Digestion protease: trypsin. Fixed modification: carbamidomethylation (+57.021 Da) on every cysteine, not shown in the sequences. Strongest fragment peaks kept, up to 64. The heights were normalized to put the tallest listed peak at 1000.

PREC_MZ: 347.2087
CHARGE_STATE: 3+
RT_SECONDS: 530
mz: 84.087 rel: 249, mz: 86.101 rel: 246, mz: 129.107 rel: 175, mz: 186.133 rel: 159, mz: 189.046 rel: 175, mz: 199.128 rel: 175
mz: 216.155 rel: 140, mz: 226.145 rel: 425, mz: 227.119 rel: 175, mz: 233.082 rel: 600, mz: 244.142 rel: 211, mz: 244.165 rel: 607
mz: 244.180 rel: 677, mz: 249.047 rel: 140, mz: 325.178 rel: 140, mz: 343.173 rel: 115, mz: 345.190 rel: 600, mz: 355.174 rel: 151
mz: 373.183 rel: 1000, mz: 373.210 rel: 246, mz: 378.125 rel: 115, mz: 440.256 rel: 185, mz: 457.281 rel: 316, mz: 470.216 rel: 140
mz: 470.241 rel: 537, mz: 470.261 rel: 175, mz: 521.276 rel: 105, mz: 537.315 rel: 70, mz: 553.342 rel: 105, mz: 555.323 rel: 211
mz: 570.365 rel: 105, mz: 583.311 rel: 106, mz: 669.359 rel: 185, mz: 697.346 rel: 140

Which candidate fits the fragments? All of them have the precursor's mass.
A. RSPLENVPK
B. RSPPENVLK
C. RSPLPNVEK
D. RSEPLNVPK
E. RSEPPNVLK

Option D.

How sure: high, 99%
Assigned peaks: 227.119 [b2-NH3], 244.142 [b2], 244.165 [y2], 345.190 [a3], 355.174 [b3-H2O], 373.183 [b3], 440.256 [y4-NH3], 457.281 [y4], 470.241 [b4], 553.342 [y5-NH3], 570.365 [y5], 583.311 [b5]